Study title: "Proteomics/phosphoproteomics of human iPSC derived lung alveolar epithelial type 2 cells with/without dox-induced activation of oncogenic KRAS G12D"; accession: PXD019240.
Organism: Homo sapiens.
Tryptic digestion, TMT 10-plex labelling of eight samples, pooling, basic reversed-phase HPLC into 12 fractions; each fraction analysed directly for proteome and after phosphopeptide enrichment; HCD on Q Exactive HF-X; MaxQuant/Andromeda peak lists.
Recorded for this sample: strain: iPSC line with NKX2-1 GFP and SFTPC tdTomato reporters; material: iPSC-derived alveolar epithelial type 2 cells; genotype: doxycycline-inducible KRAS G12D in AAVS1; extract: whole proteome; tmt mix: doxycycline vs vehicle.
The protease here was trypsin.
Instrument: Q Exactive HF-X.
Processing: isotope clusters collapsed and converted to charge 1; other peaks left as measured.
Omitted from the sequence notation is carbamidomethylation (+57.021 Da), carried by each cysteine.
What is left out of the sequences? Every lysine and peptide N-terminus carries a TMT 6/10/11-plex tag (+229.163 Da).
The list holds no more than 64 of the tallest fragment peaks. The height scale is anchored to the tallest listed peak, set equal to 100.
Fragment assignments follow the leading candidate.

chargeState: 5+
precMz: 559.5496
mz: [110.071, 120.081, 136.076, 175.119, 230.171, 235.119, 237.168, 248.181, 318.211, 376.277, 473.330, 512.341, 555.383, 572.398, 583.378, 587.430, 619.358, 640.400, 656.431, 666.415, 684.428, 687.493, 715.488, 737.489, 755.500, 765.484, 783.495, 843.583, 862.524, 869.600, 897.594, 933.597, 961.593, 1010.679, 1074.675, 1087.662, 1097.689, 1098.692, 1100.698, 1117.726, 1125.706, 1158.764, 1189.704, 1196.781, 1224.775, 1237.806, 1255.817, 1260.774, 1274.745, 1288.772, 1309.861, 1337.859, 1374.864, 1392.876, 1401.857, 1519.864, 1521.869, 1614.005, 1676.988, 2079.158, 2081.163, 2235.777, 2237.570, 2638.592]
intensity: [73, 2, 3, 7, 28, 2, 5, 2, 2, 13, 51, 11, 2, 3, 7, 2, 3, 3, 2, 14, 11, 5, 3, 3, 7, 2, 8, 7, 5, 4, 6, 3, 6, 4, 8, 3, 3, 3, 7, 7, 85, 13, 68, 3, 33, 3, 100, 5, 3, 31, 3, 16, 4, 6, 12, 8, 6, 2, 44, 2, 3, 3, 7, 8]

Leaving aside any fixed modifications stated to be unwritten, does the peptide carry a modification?
Yes. What should be reported: oxidation on M3.

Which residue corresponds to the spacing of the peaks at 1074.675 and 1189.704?
Taking the difference yields 115.029, in agreement with aspartate (D), residue mass 115.027.

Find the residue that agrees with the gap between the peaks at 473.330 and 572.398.
Observed 99.068, residue mass 99.068, matched to valine (V).

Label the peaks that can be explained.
{"immonium H": 110.071, "cleaved tag": 230.171, "int(HP)": 235.119, "y2++": 237.168, "y1": 376.277, "y2": 473.330, "int(PGK)": 512.341, "y3": 572.398, "int(PGKA)": 583.378, "b1": 587.430, "int(PGKAT)": 684.428, "a2": 687.493, "b2": 715.488, "int(PGKATV)": 783.495, "b3": 862.524, "b4-CH4SO": 897.594, "a4": 933.597, "b4": 961.593, "b5-CH4SO": 1010.679, "b5": 1074.675, "b6-CH4SO": 1125.706, "y7": 1158.764, "b6": 1189.704, "b7-CH4SO": 1224.775, "y8-H2O": 1237.806, "y8": 1255.817, "a7": 1260.774, "b7": 1288.772, "b8-CH4SO": 1337.859, "y9-H2O": 1374.864, "y9": 1392.876, "b8": 1401.857}

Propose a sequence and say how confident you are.
KQM(ox)VIDVLHPGKATVPK
Estimated confidence: very high